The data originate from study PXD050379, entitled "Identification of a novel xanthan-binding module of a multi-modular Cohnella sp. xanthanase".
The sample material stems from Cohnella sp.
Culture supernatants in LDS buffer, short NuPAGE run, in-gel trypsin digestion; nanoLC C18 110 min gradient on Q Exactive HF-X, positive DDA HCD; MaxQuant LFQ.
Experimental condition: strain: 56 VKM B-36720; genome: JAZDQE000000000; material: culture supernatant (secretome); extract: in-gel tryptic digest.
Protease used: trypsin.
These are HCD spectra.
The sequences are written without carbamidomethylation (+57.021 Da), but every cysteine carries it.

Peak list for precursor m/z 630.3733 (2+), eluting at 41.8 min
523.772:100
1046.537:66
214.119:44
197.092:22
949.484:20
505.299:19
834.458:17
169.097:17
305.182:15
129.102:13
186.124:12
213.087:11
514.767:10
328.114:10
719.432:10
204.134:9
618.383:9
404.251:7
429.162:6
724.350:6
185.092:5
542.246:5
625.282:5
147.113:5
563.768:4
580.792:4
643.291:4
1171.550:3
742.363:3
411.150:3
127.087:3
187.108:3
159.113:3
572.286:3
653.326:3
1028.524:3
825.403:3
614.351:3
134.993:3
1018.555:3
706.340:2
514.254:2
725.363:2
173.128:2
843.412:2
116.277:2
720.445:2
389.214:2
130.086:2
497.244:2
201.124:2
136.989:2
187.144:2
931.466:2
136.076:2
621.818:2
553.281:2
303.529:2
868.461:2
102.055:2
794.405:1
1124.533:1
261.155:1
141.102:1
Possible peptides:
- KLYIQPGDVVK (highly likely)
PTMs: none
Elemental formula: C59H98N14O16
Mass error: +2.8 ppm
Matched intensity: 5%
Bond coverage: 3 of 10
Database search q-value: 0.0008
Observed mass: 1258.732 Da
Peak identities: 129.102 [y1-18] | 130.086 [y1-17] | 136.076 [Imm-Y] | 147.113 [y1] | 614.351 [y6] | 1018.555 [y9]